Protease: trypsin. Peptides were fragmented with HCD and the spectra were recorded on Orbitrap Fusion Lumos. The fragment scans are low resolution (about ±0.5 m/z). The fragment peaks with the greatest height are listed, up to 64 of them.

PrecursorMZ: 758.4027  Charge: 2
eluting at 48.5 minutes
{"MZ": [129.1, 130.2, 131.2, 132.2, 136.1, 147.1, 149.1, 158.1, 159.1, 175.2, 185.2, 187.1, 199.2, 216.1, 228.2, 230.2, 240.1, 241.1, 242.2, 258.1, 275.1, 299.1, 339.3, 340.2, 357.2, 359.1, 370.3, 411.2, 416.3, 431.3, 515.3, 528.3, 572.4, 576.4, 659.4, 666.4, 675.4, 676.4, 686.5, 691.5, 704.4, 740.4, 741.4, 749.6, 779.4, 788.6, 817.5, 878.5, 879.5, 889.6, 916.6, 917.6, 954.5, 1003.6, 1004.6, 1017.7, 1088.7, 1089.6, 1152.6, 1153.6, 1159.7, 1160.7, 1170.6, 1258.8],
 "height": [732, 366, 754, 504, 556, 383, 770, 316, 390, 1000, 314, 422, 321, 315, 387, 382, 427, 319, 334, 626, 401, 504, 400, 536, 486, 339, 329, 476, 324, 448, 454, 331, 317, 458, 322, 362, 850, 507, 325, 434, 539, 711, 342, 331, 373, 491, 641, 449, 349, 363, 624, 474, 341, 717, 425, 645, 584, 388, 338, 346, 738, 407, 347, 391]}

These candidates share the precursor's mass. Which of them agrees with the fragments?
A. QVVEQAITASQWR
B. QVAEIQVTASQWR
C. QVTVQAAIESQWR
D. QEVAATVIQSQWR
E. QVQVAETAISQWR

Answer: D

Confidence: confident
Labelled peaks:
| m/z | ion |
|---|---|
| 175.2 | y1 |
| 576.4 | y4 |
| 704.4 | y5 |
| 817.5 | y6 |
| 916.6 | y7 |
| 1017.7 | y8 |
| 1088.7 | y9 |
| 1159.7 | y10 |
| 1258.8 | y11 |
| 258.1 | b2 |
| 357.2 | b3 |
| 240.1 | b2-18 |
| 339.3 | b3-18 |
| 340.2 | b3-17 |
| 411.2 | b4-17 |
| 230.2 | a2 |
| 749.6 | parent-18^2 |
| 159.1 | W immonium |
| 1089.6 | y9 M+1 |
| 1160.7 | y10 M+1 |